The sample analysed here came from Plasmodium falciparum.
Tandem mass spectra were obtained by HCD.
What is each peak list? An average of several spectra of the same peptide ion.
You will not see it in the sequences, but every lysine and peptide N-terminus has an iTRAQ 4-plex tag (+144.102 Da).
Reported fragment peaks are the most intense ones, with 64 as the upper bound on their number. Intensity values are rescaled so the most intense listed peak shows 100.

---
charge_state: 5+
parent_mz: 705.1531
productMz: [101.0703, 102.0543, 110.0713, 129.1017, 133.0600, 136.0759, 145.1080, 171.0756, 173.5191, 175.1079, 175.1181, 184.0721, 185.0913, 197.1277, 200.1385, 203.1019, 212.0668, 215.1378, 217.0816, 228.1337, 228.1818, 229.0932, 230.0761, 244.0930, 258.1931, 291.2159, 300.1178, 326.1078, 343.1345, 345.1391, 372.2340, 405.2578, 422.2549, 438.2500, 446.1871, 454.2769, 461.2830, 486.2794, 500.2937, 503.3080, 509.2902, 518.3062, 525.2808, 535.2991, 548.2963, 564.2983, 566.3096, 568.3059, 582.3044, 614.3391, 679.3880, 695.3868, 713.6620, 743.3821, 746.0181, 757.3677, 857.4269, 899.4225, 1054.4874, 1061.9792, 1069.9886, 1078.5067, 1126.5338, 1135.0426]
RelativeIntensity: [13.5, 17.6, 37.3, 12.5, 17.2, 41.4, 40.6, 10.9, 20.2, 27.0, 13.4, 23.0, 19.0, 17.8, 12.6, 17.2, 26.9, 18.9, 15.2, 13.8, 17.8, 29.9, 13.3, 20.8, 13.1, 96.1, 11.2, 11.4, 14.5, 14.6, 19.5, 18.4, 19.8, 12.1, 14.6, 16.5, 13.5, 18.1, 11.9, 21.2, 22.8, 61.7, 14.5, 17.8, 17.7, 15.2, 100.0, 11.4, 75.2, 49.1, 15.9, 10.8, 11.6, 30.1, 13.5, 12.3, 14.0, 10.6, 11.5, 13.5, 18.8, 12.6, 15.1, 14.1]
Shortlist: {"INNQENNNNNNNKNNNIITTDQIGSM[Oxidation]K": "very strong, 99%"}
Chemical formula: C133[13C]9H237N46[15N]3O53S
Backbone bonds with an ion: 13 of 26
Residues the ladder does not order: N7-N16, I18-Q22
Peak identities:
y1	291.22
y4	582.30
y4-CH4SO	518.31
b4	614.34
tag ion	145.11
b5	743.38
b2	372.23
b16-NH3++	1069.99
b3	486.28
Imm-E	102.05
y4-H2O	564.30
b17-NH3++	1126.53
int(TDQ)	345.14
int(TTDQ)	446.19
int(NNN)	343.13
y3	525.28
b17++	1135.04
b6	857.43
Imm-Q	101.07
y3-CH4SO	461.28
b1	258.19
b16++	1078.51
y2	438.25
y5	695.39